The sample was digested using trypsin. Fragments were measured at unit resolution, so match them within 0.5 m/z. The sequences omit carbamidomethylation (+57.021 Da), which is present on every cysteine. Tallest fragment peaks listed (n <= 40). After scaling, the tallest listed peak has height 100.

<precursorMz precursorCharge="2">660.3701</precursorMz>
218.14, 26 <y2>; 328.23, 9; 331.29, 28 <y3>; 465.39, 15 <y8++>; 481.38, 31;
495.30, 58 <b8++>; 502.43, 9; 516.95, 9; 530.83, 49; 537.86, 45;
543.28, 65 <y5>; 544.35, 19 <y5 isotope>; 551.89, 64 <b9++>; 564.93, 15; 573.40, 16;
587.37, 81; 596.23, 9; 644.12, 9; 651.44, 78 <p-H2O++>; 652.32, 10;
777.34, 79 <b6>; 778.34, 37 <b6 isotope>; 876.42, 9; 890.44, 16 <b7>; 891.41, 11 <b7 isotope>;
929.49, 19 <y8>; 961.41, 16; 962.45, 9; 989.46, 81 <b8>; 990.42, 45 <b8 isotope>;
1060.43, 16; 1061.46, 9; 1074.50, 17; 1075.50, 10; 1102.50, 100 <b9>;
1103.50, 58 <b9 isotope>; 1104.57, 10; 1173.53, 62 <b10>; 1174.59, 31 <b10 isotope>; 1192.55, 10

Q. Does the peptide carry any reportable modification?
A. The answer is no.

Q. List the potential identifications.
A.
1) FKDRDDLVIAK, 0.99

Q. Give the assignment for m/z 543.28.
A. The ion y5 accounts for m/z 543.28: the last 5 residues (LVIAK), charge 1+.

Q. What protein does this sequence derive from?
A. Protein disulfide-isomerase (A0A8W8IB15), residues 409 to 419; number of other genes with the same peptide: 4.

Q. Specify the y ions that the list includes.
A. y2, y3, y5 and y8.